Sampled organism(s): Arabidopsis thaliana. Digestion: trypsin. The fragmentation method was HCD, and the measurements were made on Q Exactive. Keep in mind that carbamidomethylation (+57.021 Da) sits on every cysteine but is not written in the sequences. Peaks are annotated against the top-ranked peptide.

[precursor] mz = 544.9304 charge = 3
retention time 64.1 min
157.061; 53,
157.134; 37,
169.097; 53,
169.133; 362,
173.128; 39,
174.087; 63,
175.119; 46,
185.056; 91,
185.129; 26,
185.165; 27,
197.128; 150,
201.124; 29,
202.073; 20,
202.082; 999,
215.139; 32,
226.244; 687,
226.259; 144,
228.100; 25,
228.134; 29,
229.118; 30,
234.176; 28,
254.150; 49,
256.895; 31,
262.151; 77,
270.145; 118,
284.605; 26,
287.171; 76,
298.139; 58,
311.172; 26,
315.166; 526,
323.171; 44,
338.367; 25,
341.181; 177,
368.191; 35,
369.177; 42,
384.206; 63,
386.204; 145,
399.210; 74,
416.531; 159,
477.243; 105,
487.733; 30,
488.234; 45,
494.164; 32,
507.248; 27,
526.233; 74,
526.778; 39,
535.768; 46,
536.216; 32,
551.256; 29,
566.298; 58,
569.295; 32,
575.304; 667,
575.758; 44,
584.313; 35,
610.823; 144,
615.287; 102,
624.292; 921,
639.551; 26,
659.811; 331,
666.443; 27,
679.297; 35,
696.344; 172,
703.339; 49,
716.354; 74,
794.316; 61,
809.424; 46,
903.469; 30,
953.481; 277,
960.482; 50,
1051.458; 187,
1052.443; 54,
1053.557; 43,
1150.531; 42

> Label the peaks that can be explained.
y1	175.12
y2	262.15
y3	399.21
y5	679.30
y6	794.32
y9	1051.46
y9^2+	526.23
y10	1150.53
y11^2+	624.29
y12^2+	659.81
y13^2+	716.35
b2	202.08
b3	315.17
b4	386.20
y6-H3PO4	696.34
y7-H3PO4	809.42
y9-H3PO4	953.48
y9-H3PO4^2+	477.24
y10-H3PO4^2+	526.78
y11-H3PO4^2+	575.30
y11-H2O^2+	615.29
y12-H3PO4^2+	610.82
b2-NH3	185.06
b3-NH3	298.14
b4-H2O	368.19
b4-NH3	369.18
a2	174.09
a3	287.17
int. LA-CO	157.13
int. AP	169.10
int. PV-CO	169.13
int. SI-CO	173.13
int. LA	185.13
int. PV	197.13
int. SI	201.12
int. NL	228.13
int. ID	229.12
int. PVG	254.15
int. PVGS	341.18
int. PVGSID	569.30

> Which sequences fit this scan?
SNLAPVGSIDS[+79.9663]LHSR - secure, 99%

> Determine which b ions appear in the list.
b2, b3 and b4.

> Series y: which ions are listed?
y1, y2, y3, y5, y6, y9, y10, y11, y12 and y13.